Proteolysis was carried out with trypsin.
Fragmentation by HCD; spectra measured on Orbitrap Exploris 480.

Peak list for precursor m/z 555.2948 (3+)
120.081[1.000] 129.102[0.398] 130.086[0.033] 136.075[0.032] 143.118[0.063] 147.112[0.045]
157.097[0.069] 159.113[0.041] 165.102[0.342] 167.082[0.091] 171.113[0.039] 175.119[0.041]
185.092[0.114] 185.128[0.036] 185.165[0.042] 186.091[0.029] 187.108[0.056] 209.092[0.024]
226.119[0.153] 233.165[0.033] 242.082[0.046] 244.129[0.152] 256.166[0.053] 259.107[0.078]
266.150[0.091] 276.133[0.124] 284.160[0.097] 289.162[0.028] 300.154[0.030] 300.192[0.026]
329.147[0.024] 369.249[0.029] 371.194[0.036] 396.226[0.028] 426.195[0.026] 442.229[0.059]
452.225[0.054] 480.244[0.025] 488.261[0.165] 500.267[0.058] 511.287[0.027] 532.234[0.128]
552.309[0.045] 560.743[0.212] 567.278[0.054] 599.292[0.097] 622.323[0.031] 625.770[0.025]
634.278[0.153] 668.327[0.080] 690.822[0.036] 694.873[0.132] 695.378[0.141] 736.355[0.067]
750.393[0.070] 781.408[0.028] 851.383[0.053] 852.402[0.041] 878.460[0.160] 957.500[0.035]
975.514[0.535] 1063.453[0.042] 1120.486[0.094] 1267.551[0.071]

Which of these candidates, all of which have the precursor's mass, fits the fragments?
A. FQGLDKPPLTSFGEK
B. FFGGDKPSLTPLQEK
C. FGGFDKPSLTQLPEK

A fits best. How many b and y ions match? 10 for A, 2 for B and 3 for C.

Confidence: 99%
Annotation:
mz,ion
120.081,immonium F
129.102,y1-H2O
130.086,y1-NH3
143.118,int GL-CO
147.112,y1
171.113,int GL
244.129,int DK
259.107,b2-NH3
276.133,b2
480.244,y4
488.261,y9++
552.309,y10++
567.278,y5
668.327,y6
781.408,y7
878.460,y8
957.500,y9-H2O
975.514,y9